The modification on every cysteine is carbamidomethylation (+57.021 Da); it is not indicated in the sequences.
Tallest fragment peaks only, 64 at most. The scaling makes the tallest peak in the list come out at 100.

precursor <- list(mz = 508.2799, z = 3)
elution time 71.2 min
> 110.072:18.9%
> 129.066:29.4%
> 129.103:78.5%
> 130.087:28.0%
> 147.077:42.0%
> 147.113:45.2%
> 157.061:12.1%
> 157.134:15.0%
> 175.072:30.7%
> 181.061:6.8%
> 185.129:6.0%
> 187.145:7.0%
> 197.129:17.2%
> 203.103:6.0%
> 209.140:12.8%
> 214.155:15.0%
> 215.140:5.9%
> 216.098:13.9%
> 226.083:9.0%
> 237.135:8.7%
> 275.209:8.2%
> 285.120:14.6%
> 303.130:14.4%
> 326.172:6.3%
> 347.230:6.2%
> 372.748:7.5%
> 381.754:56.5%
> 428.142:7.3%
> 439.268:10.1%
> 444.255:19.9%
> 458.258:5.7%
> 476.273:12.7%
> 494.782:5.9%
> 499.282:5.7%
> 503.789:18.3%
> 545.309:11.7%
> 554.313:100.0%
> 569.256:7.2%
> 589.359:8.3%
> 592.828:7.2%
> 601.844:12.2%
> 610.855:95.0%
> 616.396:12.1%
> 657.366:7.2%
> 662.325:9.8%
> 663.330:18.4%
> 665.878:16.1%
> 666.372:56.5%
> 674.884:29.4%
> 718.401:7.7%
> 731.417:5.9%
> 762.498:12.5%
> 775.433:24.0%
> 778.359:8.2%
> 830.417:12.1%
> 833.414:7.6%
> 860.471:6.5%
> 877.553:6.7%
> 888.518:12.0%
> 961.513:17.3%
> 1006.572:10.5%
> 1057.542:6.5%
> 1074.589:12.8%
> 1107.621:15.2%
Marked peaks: {"y1+ +K": 147.113, "y2+ +K": 275.209, "y6+": 762.498, "y6++": 381.754, "y7++ +D": 439.268, "y8+ +E": 1006.572, "y8++": 503.789, "y9+ +T": 1107.621, "y9++": 554.313, "y10++ +I": 610.855, "y11++ +Q": 674.884, "y12++ +S": 718.401, "b2+ +SS": 175.072, "b3+ +Q": 303.130, "y1-H2O+": 129.103, "y1-NH3+": 130.087, "y8-H2O++": 494.782, "y9-H2O++": 545.309, "y10-H2O++": 601.844, "y11-H2O++": 665.878, "y11-NH3++": 666.372, "b2-H2O+": 157.061, "b3-H2O+": 285.120, "a2+": 147.077, "internal AL-CO": 157.134, "internal AL": 185.129, "internal IT-CO": 187.145, "internal IT-H2O": 197.129, "internal IT": 215.140, "internal SQ": 216.098}
Matches:
1) SSQITEDFRALKK | 0.99
Mods: none; Chemical formula: C66H111N19O22; Theoretical neutral mass: 1521.8151 Da; Bond coverage: 9 of 12; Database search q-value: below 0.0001; From protein: Acyl-CoA 6-desaturase (Fads2, Q9Z0R9); Measured neutral mass: 1521.818 Da

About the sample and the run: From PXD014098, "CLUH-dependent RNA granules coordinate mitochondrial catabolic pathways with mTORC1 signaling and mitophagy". Organism of origin: Mus musculus. Sample conditions: material: primary hepatocytes; genotype: liver-specific Cluh knockout. Peptides were generated by digestion with trypsin. Instrument and fragmentation method: Q Exactive, HCD.